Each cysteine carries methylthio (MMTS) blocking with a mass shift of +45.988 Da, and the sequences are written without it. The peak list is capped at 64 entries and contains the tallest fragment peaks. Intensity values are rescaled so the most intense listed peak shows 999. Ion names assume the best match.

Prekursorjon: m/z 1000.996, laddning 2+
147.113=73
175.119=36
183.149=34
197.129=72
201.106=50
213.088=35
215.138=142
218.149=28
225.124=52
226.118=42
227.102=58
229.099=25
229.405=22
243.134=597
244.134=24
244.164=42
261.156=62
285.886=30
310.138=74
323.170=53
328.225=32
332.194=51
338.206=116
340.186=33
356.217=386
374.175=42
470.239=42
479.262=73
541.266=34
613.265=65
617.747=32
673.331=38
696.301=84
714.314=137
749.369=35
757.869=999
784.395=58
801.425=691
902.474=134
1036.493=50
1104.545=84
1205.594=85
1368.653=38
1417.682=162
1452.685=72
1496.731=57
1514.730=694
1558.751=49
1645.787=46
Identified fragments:
y1: 147.113
y2: 261.156
y3: 332.194
y4: 479.262
y7: 801.425
y8: 902.474
y10: 1104.545
y11: 1205.594
y13: 1417.682
y14: 1514.730
y14²⁺: 757.869
b2: 243.134
b3: 356.217
y7-NH3: 784.395
y14-H2O: 1496.731
b2-H2O: 225.124
b3-H2O: 338.206
a2: 215.138
a3: 328.225
internal MP-CO: 201.106
internal PD: 213.088
internal PQ: 226.118
internal MP: 229.099
internal PPD: 310.138
internal PPQ: 323.170
internal PPQF: 470.239
internal PPDTAM: 613.265
Proposed peptides:
  ELIMPPDTAMTPPQFANK [99%]
Modifications: none; Molecular formula: C89H141N21O27S2; Monoisotopic mass: 1999.9747 Da; Bonds covered: 12 of 17; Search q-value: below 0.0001; Species: Diaphorina citri; Neutral mass: 1999.977 Da

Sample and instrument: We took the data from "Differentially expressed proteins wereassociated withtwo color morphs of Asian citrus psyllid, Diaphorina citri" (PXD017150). Organism(s): Diaphorina citri. Digestion enzyme: trypsin. MS used: Q Exactive.